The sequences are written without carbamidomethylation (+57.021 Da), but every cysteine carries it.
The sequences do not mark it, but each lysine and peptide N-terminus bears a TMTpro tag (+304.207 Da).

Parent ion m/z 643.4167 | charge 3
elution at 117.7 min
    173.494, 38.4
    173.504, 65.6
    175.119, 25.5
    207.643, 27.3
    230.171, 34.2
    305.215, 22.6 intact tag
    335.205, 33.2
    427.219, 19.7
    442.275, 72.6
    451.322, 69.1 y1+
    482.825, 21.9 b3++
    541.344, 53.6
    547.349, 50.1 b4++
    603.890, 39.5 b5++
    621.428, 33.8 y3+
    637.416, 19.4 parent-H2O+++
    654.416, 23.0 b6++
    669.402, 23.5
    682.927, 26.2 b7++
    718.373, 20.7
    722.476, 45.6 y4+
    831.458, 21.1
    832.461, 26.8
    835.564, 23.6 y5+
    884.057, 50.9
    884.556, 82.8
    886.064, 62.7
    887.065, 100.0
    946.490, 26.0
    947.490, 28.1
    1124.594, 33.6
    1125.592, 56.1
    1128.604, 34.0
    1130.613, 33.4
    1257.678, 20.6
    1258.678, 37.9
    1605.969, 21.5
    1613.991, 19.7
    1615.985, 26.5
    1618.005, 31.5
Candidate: KINELTGIK (99%)
Formula: C69[13C]21H157N15[15N]6O23
Intensity explained: 25%
Backbone bonds with an ion: 6 of 8
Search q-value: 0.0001
Protein: 26S proteasome regulatory subunit 7 (Psmc2, P46471)
Location: 58-66
Order taken from the database: K1-N3
Probable second peptide in the scan: HVQPTLDLTEAELR (3+, m/z 642.69): y1+ 175.119, b2+ 541.344, b3+ 669.402, y6+ 718.373, y7+ 831.458, y8+ 946.490, y11+ 1257.678

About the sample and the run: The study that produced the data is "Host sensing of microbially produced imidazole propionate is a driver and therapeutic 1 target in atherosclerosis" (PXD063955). The biological material was derived from Mus musculus. For digestion, trypsin was used. Instrument: Orbitrap Fusion; fragmentation: HCD.